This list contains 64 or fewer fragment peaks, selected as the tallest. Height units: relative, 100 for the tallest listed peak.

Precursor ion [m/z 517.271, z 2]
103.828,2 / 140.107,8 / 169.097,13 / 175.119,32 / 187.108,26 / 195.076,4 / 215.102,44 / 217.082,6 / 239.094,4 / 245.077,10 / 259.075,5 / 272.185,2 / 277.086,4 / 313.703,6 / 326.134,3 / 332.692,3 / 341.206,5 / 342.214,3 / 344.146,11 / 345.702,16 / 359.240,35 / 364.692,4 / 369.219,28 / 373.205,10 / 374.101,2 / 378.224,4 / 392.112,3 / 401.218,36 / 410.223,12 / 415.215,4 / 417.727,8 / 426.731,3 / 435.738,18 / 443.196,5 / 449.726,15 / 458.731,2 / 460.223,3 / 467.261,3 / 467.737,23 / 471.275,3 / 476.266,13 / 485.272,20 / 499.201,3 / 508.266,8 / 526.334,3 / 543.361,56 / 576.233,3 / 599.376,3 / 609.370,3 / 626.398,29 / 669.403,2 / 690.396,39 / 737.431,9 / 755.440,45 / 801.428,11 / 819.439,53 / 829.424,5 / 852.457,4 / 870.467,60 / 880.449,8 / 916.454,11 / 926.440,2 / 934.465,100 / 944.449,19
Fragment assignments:
175.119,y1 +R
359.240,y2 +K[Propionyl]
543.361,y3 +K[Propionyl]
690.396,y4 +M[Oxidation]
345.702,y4²⁺
819.439,y5 +E
410.223,y5²⁺
934.465,y6 +D
467.737,y6²⁺
215.102,b2 +VD
344.146,b3 +E
342.214,y2-NH3
526.334,y3-NH3
626.398,y4-CH4SO
313.703,y4-CH4SO²⁺
755.440,y5-CH4SO
801.428,y5-H2O
378.224,y5-CH4SO²⁺
401.218,y5-H2O²⁺
870.467,y6-CH4SO
916.454,y6-H2O
435.738,y6-CH4SO²⁺
458.731,y6-H2O²⁺
326.134,b3-H2O
187.108,a2
485.272,prec-CH4SO²⁺
508.266,prec-H2O²⁺
217.082,internal-DE-CO
245.077,internal-DE
259.075,internal-EM[Oxidation]-H2O
277.086,internal-EM[Oxidation]
374.101,internal-DEM[Oxidation]-H2O
392.112,internal-DEM[Oxidation]
576.233,internal-DEM[Oxidation]K[Propionyl]
Sequence: VDEM[Oxidation]K[Propionyl]K[Propionyl]R - very likely, 90%
Elemental formula: C43H76N12O15S | Calculated mass: 1032.5274 Da | Explained intensity: 79% | Bond coverage: 6 of 6 | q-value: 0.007 | Precursor neutral mass: 1032.527 Da | Stretches of unproven order: none

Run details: Comparative proteomics of histones and chromatin proteins across eukaryotes and archaea, to map histone post-translational modifications and reconstruct chromatin evolution. Histones were acid-extracted from diverse species and analysed by LC-MS/MS; this deposit holds a single run from Acanthamoeba castellanii. Sample conditions: organism: Acanthamoeba castellanii; extract: acid-extracted histones. Digestion was done with trypsin. Instrument and fragmentation method: Orbitrap Fusion Lumos, HCD.